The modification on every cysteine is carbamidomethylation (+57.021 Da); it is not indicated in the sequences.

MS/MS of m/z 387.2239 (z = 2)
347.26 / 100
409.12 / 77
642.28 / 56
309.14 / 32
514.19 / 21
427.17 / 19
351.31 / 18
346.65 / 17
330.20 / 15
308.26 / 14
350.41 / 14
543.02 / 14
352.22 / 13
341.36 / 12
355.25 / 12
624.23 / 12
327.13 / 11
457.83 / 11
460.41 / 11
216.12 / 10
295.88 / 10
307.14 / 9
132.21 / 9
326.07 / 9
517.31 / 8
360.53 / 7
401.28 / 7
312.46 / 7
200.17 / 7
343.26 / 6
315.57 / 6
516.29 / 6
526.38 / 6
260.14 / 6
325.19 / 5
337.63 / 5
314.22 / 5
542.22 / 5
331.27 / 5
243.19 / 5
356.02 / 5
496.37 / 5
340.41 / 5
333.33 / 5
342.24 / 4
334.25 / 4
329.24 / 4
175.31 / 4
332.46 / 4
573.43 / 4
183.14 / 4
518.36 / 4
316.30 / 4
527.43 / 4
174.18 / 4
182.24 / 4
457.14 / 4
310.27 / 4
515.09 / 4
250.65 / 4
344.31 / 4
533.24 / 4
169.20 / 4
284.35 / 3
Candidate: EALISQL - very high
Modified residues: none; Molecular formula: C34H60N8O12; Precursor mass error: +0.2 ppm; Matched intensity: 48%; Bond coverage: 5 of 6; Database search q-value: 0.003
Assigned peaks:
m/z 132.21: y1
m/z 183.14: b2-18
m/z 260.14: y2
m/z 314.22: b3
m/z 330.20: y3-17
m/z 347.26: y3
m/z 409.12: b4-18
m/z 427.17: b4
m/z 460.41: y4
m/z 496.37: b5-18
m/z 514.19: b5
m/z 515.09: b5 M+1
m/z 573.43: y5
m/z 624.23: b6-18
m/z 642.28: b6

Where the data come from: Sample: Mus musculus. The sample: material: heart ventricle lysate; treatment: IgG isotype control antibody. The protease used was trypsin. Fragmentation was carried out by CID, with LTQ Orbitrap Discovery as the instrument. Low-resolution MS/MS; allow 0.5 m/z on fragment masses.